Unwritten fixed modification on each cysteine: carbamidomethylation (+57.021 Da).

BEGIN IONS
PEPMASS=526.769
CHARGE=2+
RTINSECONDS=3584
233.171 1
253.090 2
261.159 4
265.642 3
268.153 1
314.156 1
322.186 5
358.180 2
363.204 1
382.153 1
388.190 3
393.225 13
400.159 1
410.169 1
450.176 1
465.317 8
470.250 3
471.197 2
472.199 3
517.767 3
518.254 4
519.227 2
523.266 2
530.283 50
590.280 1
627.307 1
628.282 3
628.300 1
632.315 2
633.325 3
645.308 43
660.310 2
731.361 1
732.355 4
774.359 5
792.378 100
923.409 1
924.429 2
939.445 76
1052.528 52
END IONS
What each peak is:
253.090,internal-DH
261.159,b2
265.642,y4²⁺
314.156,y5-H2O²⁺
322.186,y2
393.225,y3
400.159,internal-FDH
410.169,internal-FFD
471.197,internal-FDHA
517.767,prec-H2O²⁺
518.254,prec-NH3²⁺
530.283,y4
628.282,y5-NH3
632.315,a5
645.308,y5
660.310,b5
774.359,y6-H2O
792.378,y6
939.445,y7
1052.528,prec
First choice: LFFDHAFR [99%]
Modified residues: none
Chemical formula: C52H69N13O11
Theoretical neutral mass: 1051.5240 Da
Share of listed intensity explained: 89%
Bond coverage: 6 of 7
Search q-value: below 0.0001
Order taken from the database: F7-R8

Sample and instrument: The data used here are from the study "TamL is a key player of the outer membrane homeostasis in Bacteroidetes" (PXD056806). Organism: Flavobacterium johnsoniae. Conditions of this sample: medium: CYE medium. The peptides come from proteins digested with trypsin. Mass spectrometer: timsTOF Pro.